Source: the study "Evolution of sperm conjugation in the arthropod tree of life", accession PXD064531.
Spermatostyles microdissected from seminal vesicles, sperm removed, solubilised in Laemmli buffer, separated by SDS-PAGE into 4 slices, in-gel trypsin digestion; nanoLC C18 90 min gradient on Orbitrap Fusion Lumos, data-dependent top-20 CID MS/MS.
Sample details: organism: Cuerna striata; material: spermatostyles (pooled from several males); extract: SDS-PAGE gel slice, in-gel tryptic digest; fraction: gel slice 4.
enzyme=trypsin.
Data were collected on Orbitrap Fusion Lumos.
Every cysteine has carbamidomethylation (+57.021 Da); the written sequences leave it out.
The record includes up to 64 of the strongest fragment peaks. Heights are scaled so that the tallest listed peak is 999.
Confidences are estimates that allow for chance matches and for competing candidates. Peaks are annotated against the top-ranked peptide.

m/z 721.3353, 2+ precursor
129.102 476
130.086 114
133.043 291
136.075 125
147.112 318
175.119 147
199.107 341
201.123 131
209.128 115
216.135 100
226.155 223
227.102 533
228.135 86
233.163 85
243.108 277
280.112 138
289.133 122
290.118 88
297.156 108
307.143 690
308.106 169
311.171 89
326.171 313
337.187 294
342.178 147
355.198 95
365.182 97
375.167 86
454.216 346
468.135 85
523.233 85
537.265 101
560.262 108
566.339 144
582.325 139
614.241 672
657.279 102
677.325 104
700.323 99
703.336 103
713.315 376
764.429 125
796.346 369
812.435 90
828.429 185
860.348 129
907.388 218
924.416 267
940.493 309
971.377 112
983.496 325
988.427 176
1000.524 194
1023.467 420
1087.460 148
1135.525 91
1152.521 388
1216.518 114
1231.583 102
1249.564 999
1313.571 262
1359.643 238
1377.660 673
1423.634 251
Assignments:
1249.56 y(10)-CH4SO
307.14 y(2)
614.24 y(4)
129.10 y(1)-H2O
1152.52 y(9)-CH4SO
713.32 y(5)
796.35 y(6)-CH4SO
454.22 y(3)
147.11 y(1)
326.17 internal-PEV
337.19 b(3)-H2O
133.04 Imm-C(cam)
1313.57 y(10)
226.16 b(2)
828.43 b(7)
1087.46 y(8)
582.33 b(5)
860.35 y(6)
764.43 b(7)-CH4SO
289.13 y(2)-H2O
209.13 b(2)-NH3
1216.52 y(9)
130.09 y(1)-NH3
971.38 y(7)-NH3
657.28 y(10)²⁺
365.18 b(6)²⁺
355.20 b(3)
1135.53 b(9)
290.12 y(2)-NH3
375.17 internal-VQM[+15.9949]
468.14 internal-CFC
Proposed sequence: KPEVQM[+15.9949]VCFCK
Est. probability: 99%
PTMs: oxidation on M6
Elemental formula: C61H100N16O18S3
Monoisotopic mass: 1440.6564 Da
Backbone bonds with an ion: 9 of 10
Protein match: Uncharacterized protein (g.23088, A0A1B6FCN3)
Residues: 192-202
Residues whose order the peaks leave open: V4-Q5